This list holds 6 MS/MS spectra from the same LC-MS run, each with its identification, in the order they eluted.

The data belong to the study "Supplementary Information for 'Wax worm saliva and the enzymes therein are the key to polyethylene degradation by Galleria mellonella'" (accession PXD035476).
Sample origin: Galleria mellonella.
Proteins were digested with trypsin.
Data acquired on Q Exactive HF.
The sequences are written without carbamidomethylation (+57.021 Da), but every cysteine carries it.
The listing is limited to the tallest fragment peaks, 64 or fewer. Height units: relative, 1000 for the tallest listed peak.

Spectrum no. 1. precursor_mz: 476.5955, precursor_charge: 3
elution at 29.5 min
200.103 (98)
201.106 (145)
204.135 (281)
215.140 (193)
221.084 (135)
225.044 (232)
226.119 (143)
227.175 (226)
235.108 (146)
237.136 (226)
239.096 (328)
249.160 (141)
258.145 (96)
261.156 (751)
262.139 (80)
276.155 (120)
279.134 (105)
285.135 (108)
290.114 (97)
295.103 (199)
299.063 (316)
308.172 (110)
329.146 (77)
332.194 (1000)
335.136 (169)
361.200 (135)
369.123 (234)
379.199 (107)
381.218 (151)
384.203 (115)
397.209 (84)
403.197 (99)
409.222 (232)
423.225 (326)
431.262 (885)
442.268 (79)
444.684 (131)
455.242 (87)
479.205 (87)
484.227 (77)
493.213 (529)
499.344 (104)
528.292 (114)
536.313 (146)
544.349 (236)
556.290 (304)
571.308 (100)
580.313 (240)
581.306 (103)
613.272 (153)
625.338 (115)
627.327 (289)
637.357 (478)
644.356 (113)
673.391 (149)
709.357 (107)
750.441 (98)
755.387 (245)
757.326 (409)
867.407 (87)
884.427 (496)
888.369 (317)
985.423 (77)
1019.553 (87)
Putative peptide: TAVHFAQEIVAGGK
Estimated confidence: very strong, 99%
Chemical formula: C64H102N18O19 | Calculated monoisotopic mass: 1426.7569 Da | Species: Galleria mellonella | Precursor neutral mass: 1426.765 Da
Interpreted peaks: y2 = 204.135 | y3 = 261.156 | internal-AVH = 308.172 | internal-AQE = 329.146 | y4 = 332.194 | internal-VHF = 384.203 | b4 = 409.222 | y5 = 431.262 | internal-AVHF = 455.242 | a5 = 528.292 | y6 = 544.349 | b5 = 556.290 | b6 = 627.327 | y7 = 673.391 | b7 = 755.387 | b8-NH3 = 867.407 | b8 = 884.427 | y10 = 1019.553

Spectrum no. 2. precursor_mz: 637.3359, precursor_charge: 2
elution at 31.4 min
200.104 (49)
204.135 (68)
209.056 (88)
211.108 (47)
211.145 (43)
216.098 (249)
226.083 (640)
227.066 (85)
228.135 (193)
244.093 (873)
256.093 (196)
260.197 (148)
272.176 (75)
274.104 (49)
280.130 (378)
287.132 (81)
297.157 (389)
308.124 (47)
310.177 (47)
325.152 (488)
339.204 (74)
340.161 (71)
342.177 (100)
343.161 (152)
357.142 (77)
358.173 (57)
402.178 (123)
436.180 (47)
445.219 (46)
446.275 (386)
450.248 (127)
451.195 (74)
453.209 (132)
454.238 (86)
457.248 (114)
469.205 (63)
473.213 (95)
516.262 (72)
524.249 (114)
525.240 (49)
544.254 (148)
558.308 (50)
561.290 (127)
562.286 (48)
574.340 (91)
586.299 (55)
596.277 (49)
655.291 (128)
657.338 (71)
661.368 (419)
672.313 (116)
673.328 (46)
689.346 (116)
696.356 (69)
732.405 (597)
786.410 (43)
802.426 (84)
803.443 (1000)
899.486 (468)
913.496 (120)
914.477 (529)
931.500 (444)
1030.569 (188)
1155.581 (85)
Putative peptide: ENVQAASQWLK
Estimated confidence: very strong, 99%
Chemical formula: C56H88N16O18 | Calculated monoisotopic mass: 1272.6463 Da | Precursor neutral mass: 1272.657 Da
Interpreted peaks: internal-QA = 200.104 | a2 = 216.098 | b2-H2O = 226.083 | b2-NH3 = 227.066 | internal-VQ = 228.135 | b2 = 244.093 | y2 = 260.197 | b3-H2O = 325.152 | internal-NVQ = 342.177 | b3 = 343.161 | internal-QAAS = 358.173 | internal-SQW = 402.178 | y3 = 446.275 | b4-H2O = 453.209 | y8-H2O^2 = 457.248 | internal-ASQW = 473.213 | b5-H2O = 524.249 | y4 = 574.340 | y5 = 661.368 | y6 = 732.405 | y7-NH3 = 786.410 | y7 = 803.443 | y8-H2O = 913.496 | y8-NH3 = 914.477 | y8 = 931.500 | y9 = 1030.569

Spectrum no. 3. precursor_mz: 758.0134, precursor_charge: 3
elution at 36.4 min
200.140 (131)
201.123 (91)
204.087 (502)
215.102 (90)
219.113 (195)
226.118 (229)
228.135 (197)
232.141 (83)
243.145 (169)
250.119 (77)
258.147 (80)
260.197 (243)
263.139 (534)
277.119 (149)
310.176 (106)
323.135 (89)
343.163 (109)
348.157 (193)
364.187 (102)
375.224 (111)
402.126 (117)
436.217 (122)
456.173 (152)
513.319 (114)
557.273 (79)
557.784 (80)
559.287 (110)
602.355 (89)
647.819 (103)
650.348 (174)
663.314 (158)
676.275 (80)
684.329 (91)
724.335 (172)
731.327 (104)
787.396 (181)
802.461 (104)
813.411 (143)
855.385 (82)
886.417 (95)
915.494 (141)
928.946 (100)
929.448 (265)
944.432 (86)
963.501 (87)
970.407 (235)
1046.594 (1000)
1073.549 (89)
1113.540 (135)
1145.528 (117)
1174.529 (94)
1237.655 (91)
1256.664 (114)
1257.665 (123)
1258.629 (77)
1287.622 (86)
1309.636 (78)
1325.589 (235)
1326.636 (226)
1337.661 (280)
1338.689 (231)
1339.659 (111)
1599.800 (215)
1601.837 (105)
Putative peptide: GDDNVAFEVPDHYYPDKYK
Estimated confidence: strong, 90%
Chemical formula: C104H142N24O34 | Calculated monoisotopic mass: 2271.0120 Da | Species: Galleria mellonella | Precursor neutral mass: 2271.018 Da
Interpreted peaks: y2 = 310.176 | b4 = 402.126 | y8^2 = 557.273 | y5 = 650.348 | y10^2 = 663.314 | y6 = 813.411 | y14^2 = 886.417 | y8 = 1113.540
Probable second peptide in the scan: LNNKPFTVNIDIK, 2+, precursor 758.43. Ions: b2 = 228.135 | y2 = 260.197 | y3 = 375.224 | y7 = 802.461 | y9 = 1046.594 | b11 = 1256.664

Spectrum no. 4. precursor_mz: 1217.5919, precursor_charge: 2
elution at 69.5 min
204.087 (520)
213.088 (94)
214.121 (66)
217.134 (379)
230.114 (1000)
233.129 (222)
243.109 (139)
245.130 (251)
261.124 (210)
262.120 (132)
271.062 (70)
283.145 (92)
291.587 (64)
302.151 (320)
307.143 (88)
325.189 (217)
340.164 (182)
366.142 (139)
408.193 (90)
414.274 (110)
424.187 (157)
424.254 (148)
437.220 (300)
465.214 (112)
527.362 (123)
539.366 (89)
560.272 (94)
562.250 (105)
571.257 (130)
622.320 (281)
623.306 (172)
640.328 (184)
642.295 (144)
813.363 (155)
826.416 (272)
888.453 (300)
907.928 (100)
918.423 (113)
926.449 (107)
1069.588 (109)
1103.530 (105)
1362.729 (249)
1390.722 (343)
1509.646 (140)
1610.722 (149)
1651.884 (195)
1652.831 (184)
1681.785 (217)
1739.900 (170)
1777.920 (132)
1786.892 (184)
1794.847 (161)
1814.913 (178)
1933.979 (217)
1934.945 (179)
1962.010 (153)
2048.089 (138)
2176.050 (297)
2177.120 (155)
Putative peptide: ESPLNVIATDYQNYAIAYTCK
Estimated confidence: very strong, 99%
Chemical formula: C108H164N26O36S | Calculated monoisotopic mass: 2433.1522 Da | Species: Galleria mellonella | Precursor neutral mass: 2433.169 Da
Interpreted peaks: y2 = 307.143 | y3 = 408.193 | y4 = 571.257 | b6-H2O = 622.320 | b6-NH3 = 623.306 | b6 = 640.328 | y5 = 642.295 | y7 = 826.416 | y9 = 1103.530 | y13 = 1610.722 | y15 = 1794.847

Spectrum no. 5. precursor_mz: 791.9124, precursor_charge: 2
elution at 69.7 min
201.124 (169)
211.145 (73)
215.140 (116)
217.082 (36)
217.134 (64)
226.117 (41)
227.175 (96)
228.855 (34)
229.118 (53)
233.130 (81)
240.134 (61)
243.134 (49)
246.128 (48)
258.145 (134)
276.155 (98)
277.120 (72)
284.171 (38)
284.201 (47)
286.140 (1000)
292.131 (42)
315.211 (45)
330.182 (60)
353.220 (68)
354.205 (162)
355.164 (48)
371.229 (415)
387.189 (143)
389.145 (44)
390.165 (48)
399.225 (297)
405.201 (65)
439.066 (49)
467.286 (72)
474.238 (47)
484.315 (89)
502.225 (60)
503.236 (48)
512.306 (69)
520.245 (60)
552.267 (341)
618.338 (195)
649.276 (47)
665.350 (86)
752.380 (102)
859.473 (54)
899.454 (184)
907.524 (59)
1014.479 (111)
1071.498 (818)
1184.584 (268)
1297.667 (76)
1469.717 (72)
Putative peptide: IGDLLGDFSIFEEK
Estimated confidence: strong, 90%
Chemical formula: C73H111N15O24 | Calculated monoisotopic mass: 1581.7926 Da | Species: Galleria mellonella | Precursor neutral mass: 1581.810 Da
Interpreted peaks: internal-SI = 201.124 | internal-LL = 227.175 | internal-DL = 229.118 | a3 = 258.145 | y2 = 276.155 | internal-FE = 277.120 | b3 = 286.140 | a4 = 371.229 | y3-H2O = 387.189 | b4 = 399.225 | y3 = 405.201 | a5 = 484.315 | b5 = 512.306 | y4 = 552.267 | y5 = 665.350 | y6 = 752.380 | y7 = 899.454 | y8 = 1014.479 | y9 = 1071.498 | y10 = 1184.584 | y11 = 1297.667 | y13 = 1469.717

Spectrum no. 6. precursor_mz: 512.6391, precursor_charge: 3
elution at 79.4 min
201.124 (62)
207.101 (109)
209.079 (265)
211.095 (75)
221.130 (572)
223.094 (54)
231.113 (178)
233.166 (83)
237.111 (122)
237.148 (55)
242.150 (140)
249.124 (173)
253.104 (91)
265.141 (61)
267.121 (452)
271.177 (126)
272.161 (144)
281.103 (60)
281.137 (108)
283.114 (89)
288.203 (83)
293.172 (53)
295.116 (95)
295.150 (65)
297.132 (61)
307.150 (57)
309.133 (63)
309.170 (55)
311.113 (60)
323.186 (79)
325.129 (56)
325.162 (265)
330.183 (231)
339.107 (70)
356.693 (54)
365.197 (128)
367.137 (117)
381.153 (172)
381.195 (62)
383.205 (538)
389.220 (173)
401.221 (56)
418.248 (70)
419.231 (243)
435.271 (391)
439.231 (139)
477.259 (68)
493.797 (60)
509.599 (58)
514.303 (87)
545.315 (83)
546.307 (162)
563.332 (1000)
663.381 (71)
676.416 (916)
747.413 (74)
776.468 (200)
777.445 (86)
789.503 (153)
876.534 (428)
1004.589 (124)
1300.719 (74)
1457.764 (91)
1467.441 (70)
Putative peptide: FTVALQSLIQFLR
Estimated confidence: very strong, 99%
Chemical formula: C73H118N18O18 | Calculated monoisotopic mass: 1534.8871 Da | Precursor neutral mass: 1534.895 Da
Interpreted peaks: internal-TV = 201.124 | a2 = 221.130 | b2-H2O = 231.113 | internal-LQ = 242.150 | b2 = 249.124 | y2-NH3 = 271.177 | internal-TVA = 272.161 | y2 = 288.203 | b3-H2O = 330.183 | internal-IQF = 389.220 | b4-H2O = 401.221 | y3-NH3 = 418.248 | b4 = 419.231 | y3 = 435.271 | y8-H2O^2 = 493.797 | b5-H2O = 514.303 | y4-NH3 = 546.307 | y4 = 563.332 | y5 = 676.416 | b7 = 747.413 | y6 = 789.503 | y7 = 876.534 | y8 = 1004.589